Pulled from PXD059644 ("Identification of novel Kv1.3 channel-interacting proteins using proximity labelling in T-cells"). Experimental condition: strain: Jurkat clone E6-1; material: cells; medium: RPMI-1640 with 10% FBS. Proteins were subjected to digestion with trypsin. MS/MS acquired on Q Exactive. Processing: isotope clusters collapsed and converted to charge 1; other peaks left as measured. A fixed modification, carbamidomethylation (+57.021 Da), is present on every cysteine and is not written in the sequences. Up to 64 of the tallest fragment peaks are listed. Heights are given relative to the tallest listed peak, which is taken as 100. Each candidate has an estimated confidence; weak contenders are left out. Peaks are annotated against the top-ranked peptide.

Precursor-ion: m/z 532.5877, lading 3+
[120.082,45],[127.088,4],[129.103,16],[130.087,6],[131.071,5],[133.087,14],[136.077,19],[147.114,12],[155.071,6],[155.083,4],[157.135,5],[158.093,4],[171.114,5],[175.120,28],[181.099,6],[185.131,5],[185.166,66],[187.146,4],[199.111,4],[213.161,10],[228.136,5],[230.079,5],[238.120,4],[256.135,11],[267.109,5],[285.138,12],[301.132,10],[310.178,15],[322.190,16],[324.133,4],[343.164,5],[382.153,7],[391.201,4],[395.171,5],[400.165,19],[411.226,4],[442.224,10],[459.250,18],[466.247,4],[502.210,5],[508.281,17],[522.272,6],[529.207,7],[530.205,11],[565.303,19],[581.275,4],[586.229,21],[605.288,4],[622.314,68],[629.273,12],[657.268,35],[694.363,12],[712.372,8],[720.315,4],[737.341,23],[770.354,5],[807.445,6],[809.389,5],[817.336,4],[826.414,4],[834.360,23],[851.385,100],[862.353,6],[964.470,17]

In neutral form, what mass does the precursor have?
The calculation (m/z − 1.00728) × 3 returns 1594.741 Da.

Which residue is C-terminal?
Lysine, K.

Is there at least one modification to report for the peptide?
No reportable modification.

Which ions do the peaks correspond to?
147.11 [y1] | 310.18 [y2] | 411.23 [y3] | 508.28 [y4] | 565.30 [y5] | 712.37 [y6] | 826.41 [y7] | 400.17 [b3] | 529.21 [b4] | 586.23 [b5] | 657.27 [b6] | 770.35 [b7] | 129.10 [y1-H2O] | 130.09 [y1-NH3] | 694.36 [y6-H2O] | 809.39 [y7-NH3] | 382.15 [b3-H2O] | 629.27 [a6] | 324.13 [internal-HEG] | 395.17 [internal-HEGA] | 120.08 [F immonium] | 136.08 [Y immonium]

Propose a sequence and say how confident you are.
DFHEGAINFGPTYK (0.99)

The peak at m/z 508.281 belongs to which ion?
The peak at m/z 508.281 belongs to y4, i.e. the last 4 residues (PTYK), charge 1+.

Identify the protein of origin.
Synaptojanin-2 (SYNJ2, O15056), residues 768 to 781.